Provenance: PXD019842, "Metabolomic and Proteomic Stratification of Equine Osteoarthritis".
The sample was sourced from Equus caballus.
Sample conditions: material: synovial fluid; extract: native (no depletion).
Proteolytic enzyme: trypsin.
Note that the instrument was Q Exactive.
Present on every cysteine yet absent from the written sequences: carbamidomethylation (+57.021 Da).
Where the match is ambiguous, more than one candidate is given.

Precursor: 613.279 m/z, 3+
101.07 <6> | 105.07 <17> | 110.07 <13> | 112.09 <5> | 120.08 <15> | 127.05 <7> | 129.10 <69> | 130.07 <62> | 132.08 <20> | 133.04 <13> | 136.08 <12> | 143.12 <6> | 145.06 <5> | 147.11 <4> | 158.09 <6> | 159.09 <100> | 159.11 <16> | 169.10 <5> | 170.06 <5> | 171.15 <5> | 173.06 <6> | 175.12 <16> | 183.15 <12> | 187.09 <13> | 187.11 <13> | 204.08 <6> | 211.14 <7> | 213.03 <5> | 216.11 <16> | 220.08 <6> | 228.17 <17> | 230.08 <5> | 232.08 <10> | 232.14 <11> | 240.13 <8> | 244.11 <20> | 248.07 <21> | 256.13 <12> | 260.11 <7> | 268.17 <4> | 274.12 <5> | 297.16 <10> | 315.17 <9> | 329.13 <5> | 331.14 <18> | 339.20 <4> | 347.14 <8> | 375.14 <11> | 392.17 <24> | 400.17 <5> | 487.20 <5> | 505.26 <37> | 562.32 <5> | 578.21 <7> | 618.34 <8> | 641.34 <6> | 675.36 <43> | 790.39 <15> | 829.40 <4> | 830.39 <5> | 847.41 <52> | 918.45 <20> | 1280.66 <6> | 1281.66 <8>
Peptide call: SCVCAVGWAGN(deam)GLLCGR
Probability: 0.99
Other candidates: none
Mods: deamidation on N11
Theoretical neutral mass: 1836.8069 Da
Explained intensity: 55%
Backbone bonds with an ion: 12 of 16
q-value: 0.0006
Observed mass: 1836.815 Da
What each peak is: 112.09 -> imm. R-NH3, 133.04 -> imm. C(cam), 145.06 -> int. GN(deam)-CO, 158.09 -> y1-NH3, 159.09 -> imm. W, 173.06 -> int. GN(deam), 175.12 -> y1, 204.08 -> int. CA-CO, 216.11 -> int. GW-CO, 220.08 -> a2, 230.08 -> int. GN(deam)G, 232.08 -> int. CA, 232.14 -> y2, 244.11 -> int. GW, 248.07 -> b2, 260.11 -> int. CV, 274.12 -> int. LC, 329.13 -> b3-H2O, 331.14 -> int. VCA, 347.14 -> b3, 375.14 -> y3-NH3, 392.17 -> y3, 505.26 -> y4, 578.21 -> b5, 618.34 -> y5, 675.36 -> y6, 790.39 -> y7, 830.39 -> y8-NH3, 847.41 -> y8, 918.45 -> y9